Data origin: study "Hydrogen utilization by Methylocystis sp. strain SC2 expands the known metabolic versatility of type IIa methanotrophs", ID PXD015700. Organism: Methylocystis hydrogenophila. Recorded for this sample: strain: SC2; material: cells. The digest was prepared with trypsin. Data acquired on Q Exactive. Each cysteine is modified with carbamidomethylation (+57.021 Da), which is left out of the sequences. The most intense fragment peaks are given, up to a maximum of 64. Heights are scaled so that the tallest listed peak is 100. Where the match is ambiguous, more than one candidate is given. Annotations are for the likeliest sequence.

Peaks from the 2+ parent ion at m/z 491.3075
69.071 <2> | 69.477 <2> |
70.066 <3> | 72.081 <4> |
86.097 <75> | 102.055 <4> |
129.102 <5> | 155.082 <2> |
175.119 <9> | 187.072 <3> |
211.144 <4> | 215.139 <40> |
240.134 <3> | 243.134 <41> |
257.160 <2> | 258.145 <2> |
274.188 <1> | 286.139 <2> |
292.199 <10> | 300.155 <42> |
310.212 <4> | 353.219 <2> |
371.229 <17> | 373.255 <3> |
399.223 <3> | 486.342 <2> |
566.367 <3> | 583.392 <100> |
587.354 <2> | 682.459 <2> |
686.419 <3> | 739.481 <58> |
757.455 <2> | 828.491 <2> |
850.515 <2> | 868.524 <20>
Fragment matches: y5 = 583.392, Imm-L/I = 86.097, y7 = 739.481, b3 = 300.155, b2 = 243.134, a2 = 215.139, y8 = 868.524, a4 = 371.229, y5++ = 292.199, y1 = 175.119, Imm-V = 72.081, internal VPL = 310.212, Imm-E = 102.055, internal PL = 211.144, y5-NH3 = 566.367, internal EG = 187.072, Imm-P = 70.066, b4 = 399.223, y3 = 373.255, internal EGV = 286.139, y6 = 682.459, y4 = 486.342, y2-NH3 = 257.160, y8-H2O = 850.515, y2 = 274.188
Suggested sequence: IEGVPLVVR
Confidence: 0.99
Alternative assignments: n/a
Modifications: none; Molecular formula: C45H80N12O12; Mass error: -1.4 ppm; Matched intensity: 94%; Cleavages seen: 8 of 8; Neutral mass: 980.600 Da